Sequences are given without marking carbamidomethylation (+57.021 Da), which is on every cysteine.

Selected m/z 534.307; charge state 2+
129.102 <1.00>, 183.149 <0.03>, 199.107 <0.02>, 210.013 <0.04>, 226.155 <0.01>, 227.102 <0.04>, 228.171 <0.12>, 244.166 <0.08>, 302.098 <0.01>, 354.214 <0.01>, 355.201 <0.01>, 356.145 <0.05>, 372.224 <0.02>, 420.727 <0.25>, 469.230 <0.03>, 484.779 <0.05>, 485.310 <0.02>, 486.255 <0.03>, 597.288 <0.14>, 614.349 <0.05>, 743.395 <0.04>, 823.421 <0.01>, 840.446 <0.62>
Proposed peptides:
1. VKPEELQPK (confidence 0.99)
Modifications: none
Molecular formula: C48H82N12O15
Theoretical neutral mass: 1066.6023 Da
Intensity explained: 96%
Protein match: PTS system mannose-specific EIIAB component (BSQ49_11165, A0A3Q8CAH5)
Peak annotations: y1-H2O = 129.102; y7 = 840.446; y7 2+ = 420.727; internal PEELQ = 597.288; b2 = 228.171; y2 = 244.166; internal PEE = 356.145; y5 = 614.349; y8 2+ = 484.779; internal PE = 227.102; y6 = 743.395; internal PEEL = 469.230; y4 = 485.310; y3 = 372.224; internal PE-CO = 199.107; y3-H2O = 354.214; y2-H2O = 226.155; y3-NH3 = 355.201; y7-NH3 = 823.421

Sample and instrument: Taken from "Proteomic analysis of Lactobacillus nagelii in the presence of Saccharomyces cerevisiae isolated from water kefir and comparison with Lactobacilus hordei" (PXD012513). Conditions of this sample: organism: Liquorilactobacillus hordei; strain: TMW 1.1822; material: whole culture cells; treatment: none (single culture); time: 10 hour; medium: water kefir medium. Proteolysis was carried out with trypsin. Instrument = Q Exactive HF; fragmentation = HCD.